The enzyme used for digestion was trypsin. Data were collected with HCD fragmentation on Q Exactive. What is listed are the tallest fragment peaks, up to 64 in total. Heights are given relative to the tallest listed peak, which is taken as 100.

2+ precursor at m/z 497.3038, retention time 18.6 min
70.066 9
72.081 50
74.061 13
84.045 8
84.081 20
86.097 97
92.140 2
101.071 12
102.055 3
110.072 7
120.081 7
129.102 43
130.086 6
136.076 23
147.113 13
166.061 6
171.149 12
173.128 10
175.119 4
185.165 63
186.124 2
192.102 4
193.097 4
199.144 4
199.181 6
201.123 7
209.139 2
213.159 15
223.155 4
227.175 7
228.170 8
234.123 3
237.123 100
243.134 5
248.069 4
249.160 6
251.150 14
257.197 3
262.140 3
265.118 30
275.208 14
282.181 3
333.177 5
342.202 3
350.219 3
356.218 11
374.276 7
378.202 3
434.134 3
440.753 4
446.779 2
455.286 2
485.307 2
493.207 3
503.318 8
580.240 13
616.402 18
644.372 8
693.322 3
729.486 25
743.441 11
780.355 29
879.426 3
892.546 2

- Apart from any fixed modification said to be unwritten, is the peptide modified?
  None to report.

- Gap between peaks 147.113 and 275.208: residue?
  The spacing of 128.095 matches lysine (K), whose residue mass is 128.095.

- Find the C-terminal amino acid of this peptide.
  Lysine, symbol K.

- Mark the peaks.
  imm. V (72.081); a_1 (74.061); imm. E-H2O (84.045); imm. K-NH3 (84.081); imm. L/I (86.097); imm. E (102.055); y_1-H2O (129.102); y_1-NH3 (130.086); imm. Y (136.076); y_1 (147.113); internal II-CO (199.181); internal II (227.175); internal VK (228.170); a_2 (237.123); internal IE (243.134); y_2-H2O (257.197); b_2 (265.118); y_2 (275.208); internal IEV (342.202); internal IIE (356.218); y_3 (374.276); b_3 (378.202); y_7 2+ (446.779); internal IIEV (455.286); y_4-H2O (485.307); y_4 (503.318); y_5 (616.402); y_6 (729.486); y_7 (892.546)

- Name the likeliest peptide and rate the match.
    TYIIEVKK | almost certain, 99%
Probably co-isolated: LVSISC[Carbamidomethyl]ADK, charge 2, m/z 496.76; its peaks: b_2 (213.159); y_2 (262.140); y_3 (333.177); y_4 (493.207); y_5 (580.240); y_6 (693.322); y_7 (780.355); y_8 (879.426)